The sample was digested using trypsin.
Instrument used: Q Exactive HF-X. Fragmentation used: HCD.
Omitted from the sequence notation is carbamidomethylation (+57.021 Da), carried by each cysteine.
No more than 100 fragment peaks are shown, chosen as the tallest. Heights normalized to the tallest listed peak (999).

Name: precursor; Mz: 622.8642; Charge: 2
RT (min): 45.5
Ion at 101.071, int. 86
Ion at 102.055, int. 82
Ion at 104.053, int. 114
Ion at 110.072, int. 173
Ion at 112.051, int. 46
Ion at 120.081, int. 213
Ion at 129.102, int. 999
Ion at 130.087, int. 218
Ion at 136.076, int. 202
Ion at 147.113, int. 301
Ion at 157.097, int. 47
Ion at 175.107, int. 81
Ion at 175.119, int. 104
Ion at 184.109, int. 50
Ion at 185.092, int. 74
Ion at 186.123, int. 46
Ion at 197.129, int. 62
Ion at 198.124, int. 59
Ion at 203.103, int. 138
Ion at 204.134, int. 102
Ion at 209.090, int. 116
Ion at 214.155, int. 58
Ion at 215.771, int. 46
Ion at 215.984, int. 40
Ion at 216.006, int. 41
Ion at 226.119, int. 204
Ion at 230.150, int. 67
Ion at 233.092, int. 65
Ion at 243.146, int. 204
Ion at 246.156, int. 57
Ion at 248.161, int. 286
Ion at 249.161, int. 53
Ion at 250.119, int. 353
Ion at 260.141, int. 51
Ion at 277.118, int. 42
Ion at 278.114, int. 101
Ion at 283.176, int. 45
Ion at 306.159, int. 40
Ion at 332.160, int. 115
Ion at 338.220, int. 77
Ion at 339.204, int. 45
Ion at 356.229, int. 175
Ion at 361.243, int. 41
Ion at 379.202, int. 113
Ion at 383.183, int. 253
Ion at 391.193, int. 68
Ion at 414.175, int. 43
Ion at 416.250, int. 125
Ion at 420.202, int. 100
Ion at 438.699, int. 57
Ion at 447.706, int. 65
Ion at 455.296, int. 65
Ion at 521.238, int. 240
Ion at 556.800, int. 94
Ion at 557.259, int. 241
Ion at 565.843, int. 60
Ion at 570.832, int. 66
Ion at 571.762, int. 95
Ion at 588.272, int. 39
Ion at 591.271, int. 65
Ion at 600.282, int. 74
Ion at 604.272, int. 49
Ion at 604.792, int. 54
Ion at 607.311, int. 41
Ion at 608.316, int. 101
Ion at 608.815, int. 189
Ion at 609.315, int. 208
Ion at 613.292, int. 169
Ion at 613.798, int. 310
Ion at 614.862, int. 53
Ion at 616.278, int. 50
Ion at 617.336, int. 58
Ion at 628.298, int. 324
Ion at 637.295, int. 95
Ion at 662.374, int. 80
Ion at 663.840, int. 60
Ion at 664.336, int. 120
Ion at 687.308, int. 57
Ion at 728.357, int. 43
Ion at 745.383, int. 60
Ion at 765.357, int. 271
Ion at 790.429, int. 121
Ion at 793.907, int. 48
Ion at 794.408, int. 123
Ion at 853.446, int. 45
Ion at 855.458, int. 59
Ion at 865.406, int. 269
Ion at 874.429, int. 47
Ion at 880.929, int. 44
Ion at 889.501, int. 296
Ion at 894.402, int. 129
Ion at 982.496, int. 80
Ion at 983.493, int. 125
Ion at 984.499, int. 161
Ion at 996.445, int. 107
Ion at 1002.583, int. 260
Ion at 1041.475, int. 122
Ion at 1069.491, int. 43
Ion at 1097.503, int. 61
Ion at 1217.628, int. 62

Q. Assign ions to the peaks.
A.
147.113  y1
248.161  y2
361.243  y3
662.374  y6
790.429  y7
889.501  y8
1002.583  y9
565.843  y10++
243.146  b2
356.229  b3
455.296  b4
129.102  y1-H2O
130.087  y1-NH3
230.150  y2-H2O
226.119  b2-NH3
338.220  b3-H2O
339.204  b3-NH3
283.176  b5-H2O++
101.071  immonium Q
102.055  immonium E

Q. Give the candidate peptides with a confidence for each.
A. NKLVQTAELTK, probability 99%

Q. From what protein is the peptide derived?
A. Glia maturation factor beta (Gmfb, Q9CQI3), residues 109 to 119.

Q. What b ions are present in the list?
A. b2, b3 and b4.

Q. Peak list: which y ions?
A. y1, y2, y3, y6, y7, y8, y9 and y10.